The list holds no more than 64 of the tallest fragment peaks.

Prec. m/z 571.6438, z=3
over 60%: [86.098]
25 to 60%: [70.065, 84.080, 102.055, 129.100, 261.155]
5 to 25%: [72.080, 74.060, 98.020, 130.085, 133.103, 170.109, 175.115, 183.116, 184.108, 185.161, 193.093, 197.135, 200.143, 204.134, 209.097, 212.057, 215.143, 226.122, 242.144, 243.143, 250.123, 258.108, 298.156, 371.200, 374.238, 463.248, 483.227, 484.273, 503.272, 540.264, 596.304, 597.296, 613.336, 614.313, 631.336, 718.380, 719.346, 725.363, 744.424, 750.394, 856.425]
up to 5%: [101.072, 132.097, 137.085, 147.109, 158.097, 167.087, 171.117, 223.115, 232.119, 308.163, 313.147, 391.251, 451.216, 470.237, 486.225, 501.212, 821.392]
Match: NKEQLENILQEIGGK [99%]
PTMs: none
Elemental formula: C73H125N21O26
Calculated mass: 1711.9105 Da
Protein: Mitochondrial-processing peptidase subunit beta (LOC100579052, A0A7M7GJS1)
Precursor neutral mass: 1711.910 Da
Fragment ions:
m/z 74.060: y1^2
m/z 84.080: imm(K-17)
m/z 86.098: imm(L/I)
m/z 101.072: imm(Q)
m/z 102.055: imm(E)
m/z 129.100: y1-18
m/z 130.085: y1-17
m/z 147.109: y1
m/z 204.134: y2
m/z 215.143: a2
m/z 226.122: b2-17
m/z 243.143: b2
m/z 258.108: internal EQ
m/z 261.155: y3
m/z 298.156: b5-18^2
m/z 374.238: y4
m/z 483.227: b4-17
m/z 484.273: internal ILQE
m/z 503.272: y5
m/z 596.304: b5-17
m/z 597.296: b10-17^2
m/z 613.336: b5
m/z 614.313: y6-17
m/z 631.336: y6
m/z 718.380: b12-17^2
m/z 725.363: b6-17
m/z 744.424: y7
m/z 856.425: b7

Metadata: In terms of species, the sample is from Apis mellifera. Digest: trypsin.